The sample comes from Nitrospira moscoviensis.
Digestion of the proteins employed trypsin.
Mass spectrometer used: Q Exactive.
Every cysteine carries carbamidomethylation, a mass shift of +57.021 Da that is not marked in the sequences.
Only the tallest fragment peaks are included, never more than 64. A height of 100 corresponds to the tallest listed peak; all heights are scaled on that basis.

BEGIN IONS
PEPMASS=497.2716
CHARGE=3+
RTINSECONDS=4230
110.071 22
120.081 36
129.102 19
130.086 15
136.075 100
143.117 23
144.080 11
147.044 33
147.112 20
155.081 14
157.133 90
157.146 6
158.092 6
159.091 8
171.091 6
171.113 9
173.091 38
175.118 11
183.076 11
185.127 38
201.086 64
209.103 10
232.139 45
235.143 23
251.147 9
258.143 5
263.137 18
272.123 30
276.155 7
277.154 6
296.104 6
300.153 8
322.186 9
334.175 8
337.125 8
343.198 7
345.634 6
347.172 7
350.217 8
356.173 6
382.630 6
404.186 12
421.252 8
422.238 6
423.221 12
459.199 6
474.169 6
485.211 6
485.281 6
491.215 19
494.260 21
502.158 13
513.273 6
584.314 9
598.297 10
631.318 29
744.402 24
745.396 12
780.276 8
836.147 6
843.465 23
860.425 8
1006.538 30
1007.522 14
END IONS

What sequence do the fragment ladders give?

For precursor m/z 497.2716 and charge 3+: neutral mass 1488.793 Da.

The y ladder begins at 19.018 (water plus a proton) and is read from the C-terminus:
y1 147.112: +128.094 = K
y2 276.155: +129.043 = E
y3 423.221: +147.066 = F
y4 494.260: +71.039 = A
y5 631.318: +137.058 = H
y6 744.402: +113.084 = L/I
y7 843.465: +99.063 = V
y8 1006.538: +163.073 = Y
Subtract the last y ion from the whole peptide (MH+): 483.26 = an unresolved gap

Partial sequence: [gap 483.26]YVLHAFEK. L stands for leucine or isoleucine, which have the same mass.

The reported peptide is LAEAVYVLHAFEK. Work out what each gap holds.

LAEAV accounts for the 483.26 gap (calc. 483.269).
The whole peptide comes to 1488.798 Da, against 1488.793 measured.

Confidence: 0.99
Peak identities: 136.075 -> immonium Y, 157.133 -> a2+, 201.086 -> int AE, 185.127 -> b2+, 173.091 -> int AE-CO, 120.081 -> immonium F, 1006.538 -> y8+, 272.123 -> int AEA, 631.318 -> y5+, 744.402 -> y6+, 143.117 -> int AV-CO, 843.465 -> y7+, 235.143 -> int VY-CO, 110.071 -> immonium H, 494.260 -> y4+, 147.112 -> y1+, 129.102 -> y1-H2O+, 263.137 -> int VY, 130.086 -> y1-NH3+, 423.221 -> y3+, 183.076 -> int AE-H2O, 209.103 -> int HA, 322.186 -> int LHA, 171.113 -> int AV, 251.147 -> int LH, 350.217 -> int VLH, 300.153 -> int EAV, 334.175 -> int AVY, 421.252 -> int VLHA, 276.155 -> y2+, 485.211 -> int HAFE, 356.173 -> int HAF, 422.238 -> y7++, 258.143 -> y2-H2O+